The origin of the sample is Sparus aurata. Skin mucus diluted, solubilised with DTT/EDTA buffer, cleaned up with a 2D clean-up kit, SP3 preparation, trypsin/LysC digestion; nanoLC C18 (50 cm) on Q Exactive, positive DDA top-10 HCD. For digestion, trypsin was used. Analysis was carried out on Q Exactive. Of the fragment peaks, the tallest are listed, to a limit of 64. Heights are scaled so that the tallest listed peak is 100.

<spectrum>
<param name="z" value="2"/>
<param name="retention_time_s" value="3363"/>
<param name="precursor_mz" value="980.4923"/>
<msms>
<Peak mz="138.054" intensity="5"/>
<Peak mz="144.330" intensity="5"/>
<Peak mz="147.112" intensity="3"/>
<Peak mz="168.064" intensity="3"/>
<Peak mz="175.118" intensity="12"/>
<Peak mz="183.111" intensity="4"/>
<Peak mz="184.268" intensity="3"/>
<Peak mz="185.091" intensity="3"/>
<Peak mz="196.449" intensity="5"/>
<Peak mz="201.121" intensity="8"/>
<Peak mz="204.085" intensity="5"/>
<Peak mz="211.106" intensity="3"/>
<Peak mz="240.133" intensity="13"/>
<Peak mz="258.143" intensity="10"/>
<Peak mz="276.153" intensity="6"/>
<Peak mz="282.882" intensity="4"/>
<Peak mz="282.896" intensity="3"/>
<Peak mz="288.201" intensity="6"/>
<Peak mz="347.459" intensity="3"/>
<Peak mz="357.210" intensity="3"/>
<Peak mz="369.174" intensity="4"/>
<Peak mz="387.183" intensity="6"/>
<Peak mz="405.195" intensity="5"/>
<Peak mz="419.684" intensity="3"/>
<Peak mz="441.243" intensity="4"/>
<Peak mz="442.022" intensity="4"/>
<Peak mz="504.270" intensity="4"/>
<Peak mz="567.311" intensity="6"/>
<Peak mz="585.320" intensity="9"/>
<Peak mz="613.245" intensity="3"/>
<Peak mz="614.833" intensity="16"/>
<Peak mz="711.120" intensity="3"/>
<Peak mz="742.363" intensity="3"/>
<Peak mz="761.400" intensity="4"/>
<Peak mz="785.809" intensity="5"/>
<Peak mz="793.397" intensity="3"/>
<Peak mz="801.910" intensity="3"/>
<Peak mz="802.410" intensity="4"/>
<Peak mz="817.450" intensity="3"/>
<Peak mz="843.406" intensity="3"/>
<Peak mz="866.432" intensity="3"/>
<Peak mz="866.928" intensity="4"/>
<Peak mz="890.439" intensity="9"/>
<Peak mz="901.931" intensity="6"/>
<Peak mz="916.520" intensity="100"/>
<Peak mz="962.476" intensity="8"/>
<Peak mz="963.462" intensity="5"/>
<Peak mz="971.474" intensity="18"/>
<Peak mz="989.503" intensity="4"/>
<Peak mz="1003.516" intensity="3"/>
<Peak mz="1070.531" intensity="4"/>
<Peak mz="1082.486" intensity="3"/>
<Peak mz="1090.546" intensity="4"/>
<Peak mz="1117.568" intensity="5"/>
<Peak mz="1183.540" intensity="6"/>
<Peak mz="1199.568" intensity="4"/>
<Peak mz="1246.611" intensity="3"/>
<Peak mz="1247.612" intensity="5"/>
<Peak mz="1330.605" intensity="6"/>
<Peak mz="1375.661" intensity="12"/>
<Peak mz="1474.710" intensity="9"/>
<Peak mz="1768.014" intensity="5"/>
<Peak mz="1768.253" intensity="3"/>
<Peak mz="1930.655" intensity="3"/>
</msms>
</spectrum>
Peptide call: EVEKVEEQVEEKVEEK (prob. 99%)
PTMs: none
Formula: C83H138N20O34
Precursor error: +0.8 ppm
Intensity explained: 37%
Bonds covered: 13 of 15
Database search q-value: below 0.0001
Protein match: Keratin, type II cytoskeletal 8-like (LOC115583920, A0A671XHD7)
Residues: 558-573
Organism: Sparus aurata
Ions assigned: 147.112 = y1, 201.121 = a2, 211.106 = b2-H2O, 258.143 = y2-H2O, 276.153 = y2, 357.210 = int(VEK), 387.183 = y3-H2O, 405.195 = y3, 504.270 = y4, 567.311 = b5-H2O, 585.320 = b5, 761.400 = y6, 793.397 = y13-NH3^2, 801.910 = y13^2, 802.410 = y13^2+i, 843.406 = b7, 866.432 = y14^2, 866.928 = y14^2+i, 890.439 = y7, 971.474 = b8, 989.503 = y8, 1070.531 = b9, 1117.568 = y9, 1199.568 = b10, 1246.611 = y10, 1247.612 = y10+i, 1375.661 = y11, 1474.710 = y12